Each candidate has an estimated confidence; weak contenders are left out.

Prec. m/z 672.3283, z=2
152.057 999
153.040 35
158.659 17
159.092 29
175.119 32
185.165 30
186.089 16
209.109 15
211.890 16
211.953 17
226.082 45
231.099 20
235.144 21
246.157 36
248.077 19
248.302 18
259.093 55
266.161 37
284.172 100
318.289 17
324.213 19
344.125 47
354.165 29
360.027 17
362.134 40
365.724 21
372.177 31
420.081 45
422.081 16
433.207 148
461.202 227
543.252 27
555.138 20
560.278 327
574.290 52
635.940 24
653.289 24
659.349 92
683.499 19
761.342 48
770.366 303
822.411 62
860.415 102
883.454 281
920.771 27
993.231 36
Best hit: (-17.03)-QSYVIVEEEHK
How sure: highly likely, 90%
Monoisotopic mass: 1342.6405 Da | Precursor error: +1.2 ppm | Explained intensity: 34% | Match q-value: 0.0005 | Protein: ATP-dependent RNA helicase (ddx-10, Q9N478) | Organism: Caenorhabditis elegans | Observed mass: 1342.642 Da | Stretches of unproven order: Q1-Y3, V6-E9, H10-K11
Fragment annotation:
y6: 770.366
y7: 883.454
b4: 461.202
a4: 433.207
y2: 284.172
b5: 574.290
b3-H2O: 344.125
b3: 362.134
y2-H2O: 266.161
y5-H2O: 653.289

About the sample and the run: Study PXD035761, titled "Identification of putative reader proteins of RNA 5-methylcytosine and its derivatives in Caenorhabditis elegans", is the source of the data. Species sampled: Caenorhabditis elegans. Recorded for this sample: material: whole worm lysate, RNA bait pulldown; time: gravid adult; medium: NGM plates with E. coli HB101. Enzyme: trypsin. For these measurements the instrument was Q Exactive. Fragment peaks have been charge-reduced to 1+ wherever their charge could be determined.